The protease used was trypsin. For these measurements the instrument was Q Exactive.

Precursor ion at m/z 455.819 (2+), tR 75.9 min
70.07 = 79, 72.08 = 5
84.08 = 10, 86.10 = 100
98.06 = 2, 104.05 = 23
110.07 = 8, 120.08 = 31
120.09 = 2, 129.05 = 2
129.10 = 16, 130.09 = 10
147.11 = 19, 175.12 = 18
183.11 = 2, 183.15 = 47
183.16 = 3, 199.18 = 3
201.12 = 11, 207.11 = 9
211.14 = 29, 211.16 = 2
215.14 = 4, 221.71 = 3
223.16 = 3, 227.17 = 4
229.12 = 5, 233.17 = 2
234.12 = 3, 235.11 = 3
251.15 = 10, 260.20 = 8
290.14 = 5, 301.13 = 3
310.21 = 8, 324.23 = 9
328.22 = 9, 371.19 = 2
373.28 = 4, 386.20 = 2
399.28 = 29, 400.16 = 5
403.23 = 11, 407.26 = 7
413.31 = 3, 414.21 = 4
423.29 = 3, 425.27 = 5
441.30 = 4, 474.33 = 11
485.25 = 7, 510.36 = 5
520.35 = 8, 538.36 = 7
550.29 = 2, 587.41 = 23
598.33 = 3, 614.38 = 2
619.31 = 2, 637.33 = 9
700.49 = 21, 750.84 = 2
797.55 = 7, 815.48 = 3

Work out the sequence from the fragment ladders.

The neutral mass of the precursor (m/z 455.819, 2+) is 909.623 Da.

y ions, from the C-terminus, starting at water plus a proton (19.018):
y1 147.11: +128.09 = K
y2 260.20: +113.09 = L/I
y3 373.28: +113.08 = L/I
y4 474.33: +101.05 = T
y5 587.41: +113.08 = L/I
y6 700.49: +113.08 = L/I
y7 797.55: +97.06 = P
Step from the last y ion to MH+: 113.08 = L/I

b series (read from the N-terminus; start 1.007, a proton):
b2 211.14: +210.13 = perhaps L/I + P (order unknown)
b3 324.23: +113.09 = L/I
b5 538.36: +214.13 = perhaps L/I + T (order unknown)
Remainder from the last b ion to MH+ minus water: 354.26 = unidentified residues

The assignment is LPLLTLLK, and calculation gives its mass as 909.626 Da. The masses do not tell L from I, so that choice is not read from the ladders.

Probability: 0.99
Assigned peaks:
mz,ion
147.11,y1
260.20,y2
373.28,y3
474.33,y4
587.41,y5
700.49,y6
797.55,y7
399.28,y7++
211.14,b2
324.23,b3
538.36,b5
129.10,y1-H2O
130.09,y1-NH3
520.35,b5-H2O
183.15,a2
510.36,a5
199.18,int(LL-CO)
215.14,int(LT)
227.17,int(LL)
310.21,int(LLT-H2O)
328.22,int(LLT)
425.27,int(PLLT)
441.30,int(LLTL)
70.07,Imm-P
84.08,Imm-K-NH3
86.10,Imm-L/I